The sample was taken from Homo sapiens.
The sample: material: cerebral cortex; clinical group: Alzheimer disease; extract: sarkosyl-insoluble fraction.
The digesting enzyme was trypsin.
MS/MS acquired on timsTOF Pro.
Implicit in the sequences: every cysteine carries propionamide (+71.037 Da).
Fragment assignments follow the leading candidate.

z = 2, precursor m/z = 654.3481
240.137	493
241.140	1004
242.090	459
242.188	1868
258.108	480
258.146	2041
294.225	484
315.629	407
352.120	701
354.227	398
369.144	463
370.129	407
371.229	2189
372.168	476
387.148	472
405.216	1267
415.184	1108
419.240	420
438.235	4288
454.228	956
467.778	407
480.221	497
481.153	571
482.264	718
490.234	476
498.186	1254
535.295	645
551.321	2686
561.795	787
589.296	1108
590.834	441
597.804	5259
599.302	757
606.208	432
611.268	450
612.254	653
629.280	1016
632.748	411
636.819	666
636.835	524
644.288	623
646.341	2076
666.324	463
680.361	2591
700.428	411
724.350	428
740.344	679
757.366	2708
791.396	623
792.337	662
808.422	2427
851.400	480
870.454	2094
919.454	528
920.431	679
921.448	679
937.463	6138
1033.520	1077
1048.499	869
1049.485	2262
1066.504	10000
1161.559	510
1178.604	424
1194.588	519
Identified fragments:
ion	m/z
y8	1066.504
y7	937.463
y9^2+	597.804
y3	438.235
b6	757.366
y4	551.321
y5	680.361
y6	808.422
y8-NH3	1049.485
b3	371.229
b7	870.454
y2-NH3	258.146
b2	242.188
int. LYQ	405.216
y9-NH3^2+	589.296
b8	1033.520
y8-H2O	1048.499
b4-H2O	482.264
b6-NH3	740.344
y7-NH3	920.431
y6-NH3	791.396
y7-H2O	919.454
y9	1194.588
int. EQ	258.108
int. EEQ	387.148
Candidate sequences:
1. LKEEQELYQK [secure]
Theoretical neutral mass: 1306.6769 Da | Cleavages seen: 8 of 9 | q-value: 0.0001 | Organism: Homo sapiens | Observed mass: 1306.682 Da | Specificity: one end was not made by the enzyme | Stretches of unproven order: Q9-K10